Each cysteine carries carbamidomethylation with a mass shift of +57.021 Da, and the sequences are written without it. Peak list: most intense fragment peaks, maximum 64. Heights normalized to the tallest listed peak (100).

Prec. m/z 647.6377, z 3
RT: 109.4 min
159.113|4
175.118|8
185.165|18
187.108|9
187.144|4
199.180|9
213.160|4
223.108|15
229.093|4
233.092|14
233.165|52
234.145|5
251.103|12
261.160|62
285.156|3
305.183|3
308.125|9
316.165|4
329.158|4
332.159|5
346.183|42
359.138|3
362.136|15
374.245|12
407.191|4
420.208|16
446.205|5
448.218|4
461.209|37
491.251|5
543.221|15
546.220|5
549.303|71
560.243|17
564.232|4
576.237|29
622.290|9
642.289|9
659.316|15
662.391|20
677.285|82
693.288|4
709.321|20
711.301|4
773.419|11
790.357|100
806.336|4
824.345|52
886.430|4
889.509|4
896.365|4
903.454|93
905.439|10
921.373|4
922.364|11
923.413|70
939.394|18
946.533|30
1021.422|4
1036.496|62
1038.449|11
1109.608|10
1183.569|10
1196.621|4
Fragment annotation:
y1	175.12
y3	346.18
y4	461.21
y5	576.24
y6	677.29
y7	790.36
y8	903.45
b2	251.10
b5	564.23
b6	711.30
b8	939.39
b9	1038.45
y3-NH3	329.16
y8-NH3	886.43
b2-H2O	233.09
b3-H2O	362.14
b5-H2O	546.22
b6-H2O	693.29
b8-H2O	921.37
b8-NH3	922.36
b9-NH3	1021.42
a2	223.11
int. VI-CO	185.17
int. VI	213.16
int. NN	229.09
int. PSF	332.16
int. PSFN	446.21
int. PSFNN	560.24
int. PSFNNV	659.32
Rank 1: YSEPSFNNVIITDDNGR, 99%
Modifications: none
Precursor error: +0.0 ppm
Cleavages seen: 11 of 16
Source protein: Prepilin-type N-terminal cleavage/methylation domain-containing protein (Bd2724, Q6MJP6)
Protein positions: 65-81
Organism: Bdellovibrio bacteriovorus

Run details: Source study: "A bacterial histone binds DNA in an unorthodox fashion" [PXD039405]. Conditions of this sample: organism: Bdellovibrio bacteriovorus; material: cells; extract: whole cell extract; method: Q Exactive, HCD, 120 min gradient. Protease for the digest: trypsin. Fragmentation was done with HCD.